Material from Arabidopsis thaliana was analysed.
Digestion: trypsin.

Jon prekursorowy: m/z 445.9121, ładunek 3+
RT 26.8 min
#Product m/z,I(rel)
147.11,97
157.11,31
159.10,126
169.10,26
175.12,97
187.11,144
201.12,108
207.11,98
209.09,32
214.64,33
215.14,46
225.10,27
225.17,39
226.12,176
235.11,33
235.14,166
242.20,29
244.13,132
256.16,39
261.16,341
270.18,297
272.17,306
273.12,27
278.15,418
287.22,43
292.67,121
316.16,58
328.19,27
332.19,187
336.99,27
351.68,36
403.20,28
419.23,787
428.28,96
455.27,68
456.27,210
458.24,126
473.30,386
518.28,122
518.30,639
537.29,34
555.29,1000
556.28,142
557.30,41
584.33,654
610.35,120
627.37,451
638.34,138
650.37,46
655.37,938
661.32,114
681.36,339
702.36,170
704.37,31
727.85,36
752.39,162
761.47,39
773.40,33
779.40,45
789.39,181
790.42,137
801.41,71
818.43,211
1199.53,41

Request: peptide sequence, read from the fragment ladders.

Charge 3+ and m/z 445.9121 put the neutral mass of the precursor at 1334.714 Da.

y ions, from the C-terminus, starting at water plus a proton (19.018):
y1 147.11: +128.09 = K
y2 261.16: +114.05 = N
y3 332.19: +71.03 = A
y4 419.23: +87.04 = S
y5 518.30: +99.07 = V
y6 681.36: +163.06 = Y
y7 752.39: +71.03 = A
Last y -> MH+ (whole peptide): 583.33 = a gap, left open

Series: b; read from: N-terminus; start: a proton (1.007):
b? 456.27: +455.26 = a gap, left open
b? 584.33: +128.06 = Q
b? 655.37: +71.04 = A
b? 818.43: +163.06 = Y

Reading, N- to C-terminus: (455.26 Da)QAYVSANK (unresolved stretches are given as masses).

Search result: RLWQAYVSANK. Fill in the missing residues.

455.26 = RLW (calculated 455.264)
The whole peptide comes to 1334.710 Da, against 1334.714 measured.

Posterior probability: 99%
Peaks accounted for:
y_1: 147.11
int(VS-H2O): 169.10
int(VS): 187.11
int(AY-CO): 207.11
int(AY): 235.11
a_2: 242.20
y_2-NH3: 244.13
y_2: 261.16
int(SAN): 273.12
b_4++: 292.67
b_5++: 328.19
y_3: 332.19
y_4: 419.23
a_3: 428.28
b_3: 456.27
y_5: 518.30
b_4: 584.33
a_5: 627.37
b_5-NH3: 638.34
b_5: 655.37
y_6: 681.36
y_7: 752.39
b_6-NH3: 801.41
b_6: 818.43